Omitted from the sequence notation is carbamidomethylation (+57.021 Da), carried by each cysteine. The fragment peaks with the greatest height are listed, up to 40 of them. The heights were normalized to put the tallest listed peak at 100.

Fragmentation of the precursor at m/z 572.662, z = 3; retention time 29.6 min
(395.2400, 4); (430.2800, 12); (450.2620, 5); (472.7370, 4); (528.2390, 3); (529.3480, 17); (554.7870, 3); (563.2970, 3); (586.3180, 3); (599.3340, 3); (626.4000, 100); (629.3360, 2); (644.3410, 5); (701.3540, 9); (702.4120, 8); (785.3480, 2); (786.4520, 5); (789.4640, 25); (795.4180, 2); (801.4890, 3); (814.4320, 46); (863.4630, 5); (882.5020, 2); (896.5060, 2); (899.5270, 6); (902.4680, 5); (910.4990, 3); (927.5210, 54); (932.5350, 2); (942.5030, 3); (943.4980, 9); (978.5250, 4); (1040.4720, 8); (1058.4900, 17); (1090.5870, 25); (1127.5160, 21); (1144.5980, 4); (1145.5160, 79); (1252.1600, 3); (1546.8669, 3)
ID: GLGTKEDLIYPVVVGR
Est. probability: 0.90
Chemical formula: C78H130N20O23 | Calculated mass: 1714.9618 Da | Explained intensity: 59% | Precursor neutral mass: 1714.964 Da | Stretches of unproven order: G1-E6, V13-R16
Matched peaks:
430.28 y4
529.35 y5
626.40 y6
789.46 y7
395.24 y7²⁺
586.32 b6
701.35 b7
814.43 b8
927.52 b9
1090.59 b10
910.50 b9-NH3
899.53 a9

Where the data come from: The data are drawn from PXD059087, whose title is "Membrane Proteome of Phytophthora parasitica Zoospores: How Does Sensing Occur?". The origin of the sample is Phytophthora nicotianae. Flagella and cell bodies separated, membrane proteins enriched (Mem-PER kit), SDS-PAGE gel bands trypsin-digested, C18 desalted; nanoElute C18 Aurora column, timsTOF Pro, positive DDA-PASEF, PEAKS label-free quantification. Experimental condition: material: zoospore flagella membrane fraction; time: zoospore stage; medium: V8 liquid medium, then 2% water agar for 7 days, zoospores released in water; extract: membrane-enriched (Mem-PER), SDS-PAGE gel band in-gel tryptic digest. Proteolytic enzyme: trypsin. For these measurements the instrument was timsTOF Pro.